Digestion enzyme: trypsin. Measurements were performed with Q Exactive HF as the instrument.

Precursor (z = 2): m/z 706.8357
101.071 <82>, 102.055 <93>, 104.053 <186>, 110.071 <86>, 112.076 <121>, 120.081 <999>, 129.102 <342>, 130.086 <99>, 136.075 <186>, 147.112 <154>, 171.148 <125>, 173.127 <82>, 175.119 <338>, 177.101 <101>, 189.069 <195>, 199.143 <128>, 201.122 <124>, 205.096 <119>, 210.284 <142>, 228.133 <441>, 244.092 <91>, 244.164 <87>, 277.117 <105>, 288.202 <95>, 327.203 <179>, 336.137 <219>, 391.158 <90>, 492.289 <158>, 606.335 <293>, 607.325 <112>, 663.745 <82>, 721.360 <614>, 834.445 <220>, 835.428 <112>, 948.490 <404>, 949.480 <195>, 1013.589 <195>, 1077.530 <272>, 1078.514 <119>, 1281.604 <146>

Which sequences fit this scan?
{"MGFENIDNGFLR": 0.99}

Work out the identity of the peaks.
102.06 immonium E | 104.05 immonium M | 120.08 immonium F | 175.12 y1 | 177.10 int(GF-CO) | 189.07 b2 | 205.10 int(GF) | 228.13 int(NI) | 244.09 int(EN) | 277.12 int(FE) | 288.20 y2 | 336.14 b3 | 391.16 int(FEN) | 492.29 y4 | 606.34 y5 | 721.36 y6 | 834.45 y7 | 948.49 y8 | 1077.53 y9

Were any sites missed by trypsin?
It has none.

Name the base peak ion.
m/z 120.081 is immonium F: the immonium ion of phenylalanine.

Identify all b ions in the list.
b2 and b3.